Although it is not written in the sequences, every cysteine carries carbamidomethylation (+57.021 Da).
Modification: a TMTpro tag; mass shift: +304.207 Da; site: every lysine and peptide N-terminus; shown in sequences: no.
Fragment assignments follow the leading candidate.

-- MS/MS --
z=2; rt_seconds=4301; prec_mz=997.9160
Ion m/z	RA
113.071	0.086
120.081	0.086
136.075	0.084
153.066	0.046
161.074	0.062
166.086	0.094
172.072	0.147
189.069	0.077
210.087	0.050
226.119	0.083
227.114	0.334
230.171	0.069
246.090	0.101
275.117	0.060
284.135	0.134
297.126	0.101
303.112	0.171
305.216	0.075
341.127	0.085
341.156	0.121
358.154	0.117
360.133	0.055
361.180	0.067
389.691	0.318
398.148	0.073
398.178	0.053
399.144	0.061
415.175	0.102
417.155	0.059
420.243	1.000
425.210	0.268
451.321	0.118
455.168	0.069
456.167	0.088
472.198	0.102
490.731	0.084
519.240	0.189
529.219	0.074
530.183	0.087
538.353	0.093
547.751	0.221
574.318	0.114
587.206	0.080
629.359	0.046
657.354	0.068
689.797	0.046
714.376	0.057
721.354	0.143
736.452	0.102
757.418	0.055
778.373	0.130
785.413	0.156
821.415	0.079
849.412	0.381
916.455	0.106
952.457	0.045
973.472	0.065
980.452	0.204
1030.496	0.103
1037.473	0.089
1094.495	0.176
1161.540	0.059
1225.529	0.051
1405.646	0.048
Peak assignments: 166.086 is y1 +F | 297.126 is y2 +M | 420.243 is b1 +D | 574.318 is b3 +PG | 721.354 is b4 +M[Oxidation] | 778.373 is b5 +G | 849.412 is b6 +A | 980.452 is b7 +M | 1037.473 is b8 +G | 1094.495 is b9 +G | 1225.529 is b10 +M | 657.354 is b4-CH4SO | 714.376 is b5-CH4SO | 785.413 is b6-CH4SO | 916.455 is b7-CH4SO | 973.472 is b8-CH4SO | 1030.496 is b9-CH4SO | 1161.540 is b10-CH4SO | 821.415 is a6 | 952.457 is a7 | 172.072 is internal-GGG | 246.090 is internal-MGG | 303.112 is internal-GGMG | 120.081 is Imm-F | 305.216 is cleaved tag
First choice: DPGM[Oxidation]GAMGGMGGGMGGGMF
Posterior probability: 0.99
Modified residues: oxidation on M4 | Cleavages seen: 11 of 18 | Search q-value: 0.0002 | Source protein: 60 kDa heat shock protein, mitochondrial (HSPD1, P10809) | Protein positions: 555-573 | Protein's organism: Homo sapiens | Order not fixed by the main ion series: P2-G3, G11-G17

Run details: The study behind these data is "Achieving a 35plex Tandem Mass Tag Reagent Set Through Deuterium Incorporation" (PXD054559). Taxon: Homo sapiens. Experimental condition: material: cells. Proteolysis: trypsin. Peptide fragmentation: HCD.